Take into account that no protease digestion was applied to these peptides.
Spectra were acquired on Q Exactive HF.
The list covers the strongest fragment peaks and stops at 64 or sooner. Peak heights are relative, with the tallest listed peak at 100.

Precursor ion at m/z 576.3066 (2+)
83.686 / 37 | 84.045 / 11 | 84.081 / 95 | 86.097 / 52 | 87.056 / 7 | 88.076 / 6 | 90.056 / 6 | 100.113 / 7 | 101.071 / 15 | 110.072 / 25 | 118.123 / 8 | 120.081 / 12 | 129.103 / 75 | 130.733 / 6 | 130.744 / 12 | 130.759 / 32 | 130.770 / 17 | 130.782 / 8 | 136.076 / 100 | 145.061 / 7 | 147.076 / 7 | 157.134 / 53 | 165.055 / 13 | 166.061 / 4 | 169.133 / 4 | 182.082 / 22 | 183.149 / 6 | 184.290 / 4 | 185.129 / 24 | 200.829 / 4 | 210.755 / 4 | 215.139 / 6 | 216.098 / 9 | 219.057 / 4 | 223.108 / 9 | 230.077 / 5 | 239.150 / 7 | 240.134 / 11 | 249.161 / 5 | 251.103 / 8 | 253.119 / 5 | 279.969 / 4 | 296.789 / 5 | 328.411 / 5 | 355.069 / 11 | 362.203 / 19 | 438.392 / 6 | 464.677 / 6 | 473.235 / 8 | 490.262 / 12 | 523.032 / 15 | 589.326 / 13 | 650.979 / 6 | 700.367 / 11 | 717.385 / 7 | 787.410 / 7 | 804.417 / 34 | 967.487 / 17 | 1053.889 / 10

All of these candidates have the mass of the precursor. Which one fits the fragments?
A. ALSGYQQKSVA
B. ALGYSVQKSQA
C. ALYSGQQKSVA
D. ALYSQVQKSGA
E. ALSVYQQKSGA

D

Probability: 0.99
Assignments: imm(Q-NH3) 84.045; imm(K-NH3) 84.081; imm(L/I) 86.097; y1 90.056; imm(Q) 101.071; imm(Y) 136.076; y2 147.076; a2 157.134; b2 185.129; y3-H2O 216.098; y4 362.203; y5-NH3 473.235; y5 490.262; y6 589.326; y7-NH3 700.367; y7 717.385; y8-NH3 787.410; y8 804.417; y9 967.487